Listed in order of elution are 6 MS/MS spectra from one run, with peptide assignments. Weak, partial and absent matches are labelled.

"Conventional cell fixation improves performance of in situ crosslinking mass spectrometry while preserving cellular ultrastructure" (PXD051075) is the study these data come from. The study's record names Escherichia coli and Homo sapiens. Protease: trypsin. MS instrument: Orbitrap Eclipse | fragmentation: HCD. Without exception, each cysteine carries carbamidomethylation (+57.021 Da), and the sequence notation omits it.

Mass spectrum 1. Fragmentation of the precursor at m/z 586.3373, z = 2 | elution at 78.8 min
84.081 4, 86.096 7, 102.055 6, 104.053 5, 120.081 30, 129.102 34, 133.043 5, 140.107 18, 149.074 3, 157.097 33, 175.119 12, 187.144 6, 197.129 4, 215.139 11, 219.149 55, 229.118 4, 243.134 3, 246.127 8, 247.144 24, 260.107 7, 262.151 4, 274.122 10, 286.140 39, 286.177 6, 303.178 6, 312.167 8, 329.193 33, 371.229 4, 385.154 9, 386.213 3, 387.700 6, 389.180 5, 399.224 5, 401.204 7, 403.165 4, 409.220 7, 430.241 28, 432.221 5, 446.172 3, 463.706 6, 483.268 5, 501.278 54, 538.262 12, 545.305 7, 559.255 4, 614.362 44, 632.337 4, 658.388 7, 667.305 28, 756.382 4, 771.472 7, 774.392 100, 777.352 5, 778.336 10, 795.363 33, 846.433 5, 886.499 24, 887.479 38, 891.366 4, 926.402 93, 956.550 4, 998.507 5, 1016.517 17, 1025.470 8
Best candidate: TK(+56.03)DLIIEQR, 40%
Assigned peaks: y1 +R 175.119, y2 +Q 303.178, y3 +E 432.221, y4 +I 545.305, y5 +I 658.388, y6 +L 771.472, y7 +D 886.499, b2 +TK(+56.03) 286.177, b3 +D 401.204, L/I immonium 86.096, E immonium 102.055

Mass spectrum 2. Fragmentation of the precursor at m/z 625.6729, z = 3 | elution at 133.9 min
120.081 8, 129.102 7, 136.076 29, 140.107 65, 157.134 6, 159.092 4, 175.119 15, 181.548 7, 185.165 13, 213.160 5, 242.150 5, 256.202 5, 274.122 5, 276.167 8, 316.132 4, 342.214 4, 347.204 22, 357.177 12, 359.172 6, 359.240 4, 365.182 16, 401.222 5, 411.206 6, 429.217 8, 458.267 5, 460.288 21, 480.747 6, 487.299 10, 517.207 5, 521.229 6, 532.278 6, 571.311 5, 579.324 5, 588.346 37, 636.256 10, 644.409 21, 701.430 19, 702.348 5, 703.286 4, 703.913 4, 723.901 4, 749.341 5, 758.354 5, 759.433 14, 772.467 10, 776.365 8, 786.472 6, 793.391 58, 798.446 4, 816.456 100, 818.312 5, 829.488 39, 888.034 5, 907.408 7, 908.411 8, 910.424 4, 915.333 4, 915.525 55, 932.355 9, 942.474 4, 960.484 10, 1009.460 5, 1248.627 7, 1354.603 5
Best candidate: MPSLPSYK(+56.03)VGDK(+56.03)IATR, 90%
Molecular formula: C84H139N21O25S; Matched intensity: 45%; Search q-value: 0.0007; Order not fixed by the main ion series: M1-S3, P5-Y7
Assigned peaks: y1 +R 175.119, y2 +T 276.167, y3 +A 347.204, y4 +I 460.288, y5 +K(+56.03) 644.409, y6 +D 759.433, y7 +G 816.456, y8 +V 915.525, y8(2+) 458.267, y12(2+) 723.901, b3 +MPS 316.132, b4 +L 429.217, b7 +PSY 776.365, b8 +K(+56.03) 960.484, b8(2+) 480.747, y7-H2O 798.446, b4-H2O 411.206, b7-H2O 758.354, b8-H2O 942.474, a4 401.222, internal GDK(+56.03) 357.177, internal PSYK(+56.03) 532.278, Y immonium 136.076

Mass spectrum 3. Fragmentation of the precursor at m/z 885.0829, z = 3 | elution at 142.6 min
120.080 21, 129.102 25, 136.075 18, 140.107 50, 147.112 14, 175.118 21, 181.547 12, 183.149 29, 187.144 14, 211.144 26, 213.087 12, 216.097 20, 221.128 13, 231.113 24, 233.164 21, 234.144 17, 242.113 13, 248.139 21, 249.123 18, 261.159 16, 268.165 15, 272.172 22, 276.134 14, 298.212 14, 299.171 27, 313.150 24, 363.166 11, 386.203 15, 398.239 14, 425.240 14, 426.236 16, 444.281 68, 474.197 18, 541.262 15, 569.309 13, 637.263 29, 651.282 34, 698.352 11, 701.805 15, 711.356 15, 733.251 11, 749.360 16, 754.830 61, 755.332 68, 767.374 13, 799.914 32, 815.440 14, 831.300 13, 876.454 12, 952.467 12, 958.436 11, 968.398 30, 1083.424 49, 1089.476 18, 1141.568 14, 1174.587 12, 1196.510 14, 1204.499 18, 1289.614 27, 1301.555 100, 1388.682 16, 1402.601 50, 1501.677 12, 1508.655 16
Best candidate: QFSQYIK(+56.03)NSVTPDMMEEMYKK, 85%
Molecular formula: C117H181N27O37S3; Matched intensity: 35%; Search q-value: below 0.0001; Order not fixed by the main ion series: Q1-F2, Q4-I6, K7-S9, M15-E16, M18-K20
Assigned peaks: y1 +K 147.112, y4 +MYK 569.309, y5 +E 698.352, y7 +ME 958.436, y8 +M 1089.476, y9 +D 1204.499, y10 +P 1301.555, y10(2+) 651.282, y11 +T 1402.601, y11(2+) 701.805, y12 +V 1501.677, b2 +QF 276.134, b3 +S 363.166, b6 +QYI 767.374, y1-H2O 129.102, b4-NH3 474.197, b5-NH3 637.263, b6-H2O 749.360, a2 248.139, internal K(+56.03)NS 386.203, internal PDMMEE 733.251, F immonium 120.080, Y immonium 136.075

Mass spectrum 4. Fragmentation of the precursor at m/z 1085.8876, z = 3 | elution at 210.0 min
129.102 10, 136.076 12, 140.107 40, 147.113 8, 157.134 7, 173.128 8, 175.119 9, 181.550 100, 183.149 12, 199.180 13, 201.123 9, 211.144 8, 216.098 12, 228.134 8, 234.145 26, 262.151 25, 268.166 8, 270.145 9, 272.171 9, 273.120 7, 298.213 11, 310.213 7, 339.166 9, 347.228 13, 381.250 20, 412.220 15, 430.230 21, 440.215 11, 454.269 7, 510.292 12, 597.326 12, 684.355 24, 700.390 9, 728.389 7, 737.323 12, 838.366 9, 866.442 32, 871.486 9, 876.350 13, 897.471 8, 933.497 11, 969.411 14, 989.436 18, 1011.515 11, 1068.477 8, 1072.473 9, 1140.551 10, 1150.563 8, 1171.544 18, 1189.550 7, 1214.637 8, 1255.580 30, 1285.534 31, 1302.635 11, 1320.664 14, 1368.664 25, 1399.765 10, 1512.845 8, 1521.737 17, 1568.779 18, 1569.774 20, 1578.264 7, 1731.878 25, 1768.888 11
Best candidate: SQGCSEQVLTVLK(+56.03)TVSLLDENNVSSYLSK isolated at M+1, 90%
Molecular formula: C139H232N36O51S; Matched intensity: 38%; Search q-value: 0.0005; Order not fixed by the main ion series: S1-Q2, C4-V8, T10-V11, T14-V15, S16-L17, N22-V23
Assigned peaks: y1 +K 147.113, y2 +S 234.145, y3 +L 347.228, y4 +Y 510.292, y5 +S 597.326, y6 +S 684.355, y8 +NV 897.471, y9 +N 1011.515, y10 +E 1140.551, y11 +D 1255.580, y12 +L 1368.664, y14 +SL 1568.779, y16 +TV 1768.888, b2 +SQ 216.098, b3 +G 273.120, b8 876.350, b9 +L 989.436, b11 +TV 1189.550, b12 +L 1302.635, y1-H2O 129.102, b10-H2O 1072.473, b11-H2O 1171.544, b24-H2O(2+) 1320.664, Y immonium 136.076, y14 iso1 1569.774

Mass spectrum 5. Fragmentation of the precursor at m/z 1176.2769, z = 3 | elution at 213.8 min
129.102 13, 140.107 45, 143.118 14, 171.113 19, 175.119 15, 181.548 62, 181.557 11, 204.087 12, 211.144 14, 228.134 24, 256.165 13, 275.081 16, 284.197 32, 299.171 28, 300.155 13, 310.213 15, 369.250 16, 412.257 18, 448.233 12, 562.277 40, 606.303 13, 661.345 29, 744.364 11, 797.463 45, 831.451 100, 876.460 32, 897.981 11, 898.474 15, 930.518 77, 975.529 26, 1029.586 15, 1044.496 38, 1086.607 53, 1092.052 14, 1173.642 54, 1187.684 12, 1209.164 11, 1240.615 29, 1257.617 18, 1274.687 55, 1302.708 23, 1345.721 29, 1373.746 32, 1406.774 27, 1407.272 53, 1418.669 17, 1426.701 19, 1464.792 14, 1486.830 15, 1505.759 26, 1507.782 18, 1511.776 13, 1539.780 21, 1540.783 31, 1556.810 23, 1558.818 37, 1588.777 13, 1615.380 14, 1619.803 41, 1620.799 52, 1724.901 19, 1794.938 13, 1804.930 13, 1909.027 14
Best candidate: GILADEDSSRPVWLK(+56.03)AINCATSGVVGLVNCLR, 90%
Molecular formula: C152H252N44O48S2; Matched intensity: 57%; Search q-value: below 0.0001; Order not fixed by the main ion series: G1-I2, A4-R10, P11-V12, K15-A16, G26-L27, C30-L31
Assigned peaks: y1 +R 175.119, y3 +CL 448.233, y4 +N 562.277, y5 +V 661.345, y7 +GL 831.451, y8 +V 930.518, y9 +V 1029.586, y10 +G 1086.607, y11 +S 1173.642, y12 +T 1274.687, y13 +A 1345.721, y14 +C 1505.759, y15 +N 1619.803, b2 +GI 171.113, b3 +L 284.197, b10 1044.496, b12 +PV 1240.615, b13 +W 1426.701, b14 +L 1539.780, b16 +K(+56.03)A 1794.938, b16(2+) 897.981, a2 143.118, a14 1511.776, internal IN 228.134, internal K(+56.03)A 256.165, internal NC 275.081, internal AIN 299.171, internal LAD 300.155, internal LK(+56.03)A 369.250, b14 iso1 1540.783, y15 iso1 1620.799

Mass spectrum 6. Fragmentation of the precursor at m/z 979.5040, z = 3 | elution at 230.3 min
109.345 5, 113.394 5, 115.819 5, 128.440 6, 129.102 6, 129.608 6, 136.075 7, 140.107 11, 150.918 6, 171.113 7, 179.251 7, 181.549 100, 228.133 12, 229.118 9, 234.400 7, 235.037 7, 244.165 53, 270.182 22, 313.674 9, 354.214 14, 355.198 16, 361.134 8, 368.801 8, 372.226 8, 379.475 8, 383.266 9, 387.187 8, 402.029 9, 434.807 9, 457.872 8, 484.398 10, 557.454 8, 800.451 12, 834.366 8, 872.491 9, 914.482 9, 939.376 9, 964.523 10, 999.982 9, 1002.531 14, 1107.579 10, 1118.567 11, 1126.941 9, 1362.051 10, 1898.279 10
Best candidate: AVVISGAGK(+56.03)MFTAGIDLMDMASDILQPK isolated at M+1, 40%
Assigned peaks: y2 +PK 244.165, y3 +Q 372.226, y7 800.451, y9 +MA 1002.531, b2 +AV 171.113, b3 +V 270.182, b4 +I 383.266, y1-H2O 129.102, y3-H2O 354.214, y3-NH3 355.198, internal ASDI 387.187